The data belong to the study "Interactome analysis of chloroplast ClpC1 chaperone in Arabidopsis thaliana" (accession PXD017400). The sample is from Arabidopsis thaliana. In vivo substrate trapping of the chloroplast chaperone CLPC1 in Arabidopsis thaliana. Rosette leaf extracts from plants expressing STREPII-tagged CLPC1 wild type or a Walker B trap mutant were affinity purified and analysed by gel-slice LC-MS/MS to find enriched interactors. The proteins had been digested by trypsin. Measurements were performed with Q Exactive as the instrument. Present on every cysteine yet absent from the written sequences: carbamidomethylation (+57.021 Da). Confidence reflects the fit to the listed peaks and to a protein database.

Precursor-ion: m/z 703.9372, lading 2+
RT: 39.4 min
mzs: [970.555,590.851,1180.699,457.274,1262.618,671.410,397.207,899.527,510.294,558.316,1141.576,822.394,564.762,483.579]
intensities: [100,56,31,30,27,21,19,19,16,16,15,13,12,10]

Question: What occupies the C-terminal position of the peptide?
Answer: Lysine, symbol K.

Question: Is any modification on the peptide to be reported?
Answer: Nope.

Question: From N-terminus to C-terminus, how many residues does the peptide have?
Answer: 13 residues long.

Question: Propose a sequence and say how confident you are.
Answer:
- LLPIADIITPNVK (0.99)

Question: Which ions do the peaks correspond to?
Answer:
mz,ion
457.274,y4
558.316,y5
671.410,y6
899.527,y8
970.555,y9
1180.699,y11
590.851,y11(2+)
397.207,internal PIAD
510.294,internal PIADI

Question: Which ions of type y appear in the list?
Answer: y4, y5, y6, y8, y9 and y11.